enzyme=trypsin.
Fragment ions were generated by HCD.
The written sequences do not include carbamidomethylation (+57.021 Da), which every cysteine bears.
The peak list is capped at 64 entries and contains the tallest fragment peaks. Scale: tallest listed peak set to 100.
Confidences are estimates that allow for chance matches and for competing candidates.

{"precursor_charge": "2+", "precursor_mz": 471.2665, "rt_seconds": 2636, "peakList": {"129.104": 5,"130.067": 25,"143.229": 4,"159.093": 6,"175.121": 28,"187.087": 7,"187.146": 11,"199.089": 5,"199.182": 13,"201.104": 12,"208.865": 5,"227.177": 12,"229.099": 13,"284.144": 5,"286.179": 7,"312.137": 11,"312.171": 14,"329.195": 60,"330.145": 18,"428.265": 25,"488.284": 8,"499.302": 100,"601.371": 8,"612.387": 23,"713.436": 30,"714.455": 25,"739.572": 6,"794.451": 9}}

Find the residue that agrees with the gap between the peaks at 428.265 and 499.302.
The gap comes to 71.037. The residue that fits is alanine (A), residue mass 71.037.

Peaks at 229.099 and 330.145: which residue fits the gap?
The residue matching the gap of 101.046 is threonine (T), residue mass 101.048.

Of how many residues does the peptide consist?
8 amino acid residues.

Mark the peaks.
175.121 [y(1)], 329.195 [y(3)], 428.265 [y(4)], 499.302 [y(5)], 612.387 [y(6)], 713.436 [y(7)], 229.099 [b(1)], 330.145 [b(2)], 312.171 [y(3)-17], 312.137 [b(2)-18], 201.104 [a(1)], 286.179 [internal TLA], 159.093 [imm(W)]

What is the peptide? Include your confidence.
(+42.01)-WTLAVPGR
Certainty: 99%
Close rivals: -

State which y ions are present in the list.
y1, y3, y4, y5, y6 and y7.